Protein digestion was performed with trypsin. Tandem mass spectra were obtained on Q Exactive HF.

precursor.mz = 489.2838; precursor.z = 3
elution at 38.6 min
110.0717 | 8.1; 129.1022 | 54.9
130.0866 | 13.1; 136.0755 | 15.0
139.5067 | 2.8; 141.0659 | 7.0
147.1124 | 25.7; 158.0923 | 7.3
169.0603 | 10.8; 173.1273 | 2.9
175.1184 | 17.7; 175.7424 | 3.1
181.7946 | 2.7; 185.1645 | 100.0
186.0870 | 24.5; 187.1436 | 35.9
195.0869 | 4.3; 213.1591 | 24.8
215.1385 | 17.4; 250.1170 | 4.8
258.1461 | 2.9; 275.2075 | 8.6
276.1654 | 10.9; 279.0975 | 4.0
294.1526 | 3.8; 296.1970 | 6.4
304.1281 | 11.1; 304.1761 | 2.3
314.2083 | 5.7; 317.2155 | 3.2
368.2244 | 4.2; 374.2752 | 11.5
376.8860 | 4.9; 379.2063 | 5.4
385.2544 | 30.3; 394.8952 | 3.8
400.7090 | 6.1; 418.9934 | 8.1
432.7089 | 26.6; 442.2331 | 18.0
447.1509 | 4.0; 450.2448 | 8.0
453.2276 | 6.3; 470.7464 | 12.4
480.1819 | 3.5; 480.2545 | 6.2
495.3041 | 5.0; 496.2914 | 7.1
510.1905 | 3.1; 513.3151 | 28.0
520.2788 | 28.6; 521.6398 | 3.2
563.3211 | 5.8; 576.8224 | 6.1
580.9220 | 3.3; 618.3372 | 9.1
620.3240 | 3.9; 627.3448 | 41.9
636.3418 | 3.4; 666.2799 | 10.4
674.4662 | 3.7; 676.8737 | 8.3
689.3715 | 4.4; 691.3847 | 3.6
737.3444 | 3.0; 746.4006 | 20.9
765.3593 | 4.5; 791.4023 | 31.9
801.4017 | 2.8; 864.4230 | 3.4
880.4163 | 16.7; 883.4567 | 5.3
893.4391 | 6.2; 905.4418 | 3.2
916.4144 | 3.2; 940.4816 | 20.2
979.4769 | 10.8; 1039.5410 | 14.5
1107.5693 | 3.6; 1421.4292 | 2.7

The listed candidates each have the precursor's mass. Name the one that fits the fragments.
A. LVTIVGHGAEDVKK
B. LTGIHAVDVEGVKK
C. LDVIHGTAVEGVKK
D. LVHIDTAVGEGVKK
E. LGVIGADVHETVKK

A
Matched b and y ions: 17 for A, 5 for B, 4 for C, 6 for D and 4 for E.

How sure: almost certain
Explained peaks: 110.07 [imm. H], 129.10 [y1-18], 130.09 [y1-17], 147.11 [y1], 185.16 [a2], 187.14 [internal-TI-28], 195.09 [internal-GH], 213.16 [b2], 215.14 [internal-TI], 275.21 [y2], 294.15 [internal-VGH], 296.20 [b3-18], 314.21 [b3], 374.28 [y3], 442.23 [y8^2], 470.75 [y9^2], 520.28 [y10^2], 576.82 [y11^2], 618.34 [y5], 627.34 [y12^2], 676.87 [y13^2], 689.37 [y6], 746.40 [y7], 883.46 [y8], 940.48 [y9], 1039.54 [y10]
Further peaks fit a co-eluting peptide: ANYDQPLR, charge 2, m/z 488.75; its peaks: 175.12 [y1], 186.09 [b2], 385.25 [y3], 513.32 [y4], 791.40 [y6], 905.44 [y7]